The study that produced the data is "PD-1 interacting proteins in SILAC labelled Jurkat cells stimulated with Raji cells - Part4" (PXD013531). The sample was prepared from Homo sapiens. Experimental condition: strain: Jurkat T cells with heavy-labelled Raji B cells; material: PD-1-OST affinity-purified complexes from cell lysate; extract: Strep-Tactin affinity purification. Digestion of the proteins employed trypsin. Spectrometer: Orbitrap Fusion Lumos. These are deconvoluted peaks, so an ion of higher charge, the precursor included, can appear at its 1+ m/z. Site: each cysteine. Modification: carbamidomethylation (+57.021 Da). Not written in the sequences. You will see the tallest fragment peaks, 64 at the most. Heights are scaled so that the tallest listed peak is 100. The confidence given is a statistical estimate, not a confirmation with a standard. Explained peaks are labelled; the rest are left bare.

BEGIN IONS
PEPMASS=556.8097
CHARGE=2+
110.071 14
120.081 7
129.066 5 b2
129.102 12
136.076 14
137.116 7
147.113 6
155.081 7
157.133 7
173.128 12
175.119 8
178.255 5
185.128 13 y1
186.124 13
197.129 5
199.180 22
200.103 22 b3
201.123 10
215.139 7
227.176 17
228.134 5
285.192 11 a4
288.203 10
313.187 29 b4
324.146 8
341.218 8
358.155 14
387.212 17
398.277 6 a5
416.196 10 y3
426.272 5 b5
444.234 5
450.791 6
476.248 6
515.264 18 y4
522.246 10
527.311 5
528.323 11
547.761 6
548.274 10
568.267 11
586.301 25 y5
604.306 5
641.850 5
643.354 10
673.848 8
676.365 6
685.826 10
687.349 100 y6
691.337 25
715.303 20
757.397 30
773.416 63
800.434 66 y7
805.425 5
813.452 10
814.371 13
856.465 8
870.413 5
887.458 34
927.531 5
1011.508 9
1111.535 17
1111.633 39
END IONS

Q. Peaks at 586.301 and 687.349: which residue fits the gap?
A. Peak-to-peak difference 101.048; matches threonine (T), residue mass 101.048.

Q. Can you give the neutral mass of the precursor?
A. Using (m/z − 1.00728) × 2, the mass is 1111.605 Da.

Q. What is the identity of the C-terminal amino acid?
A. It is arginine (R).

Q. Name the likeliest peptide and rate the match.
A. GAALITAVACR(+10), probability 0.99

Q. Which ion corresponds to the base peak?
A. At m/z 687.349: y6, corresponding to the last 6 residues (TAVACR), charge 1+.

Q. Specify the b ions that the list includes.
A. b2, b3, b4 and b5.

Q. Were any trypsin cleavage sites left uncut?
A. None present.

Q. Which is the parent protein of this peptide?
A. Hexokinase-2 (HK2, P52789), residues 900 to 910.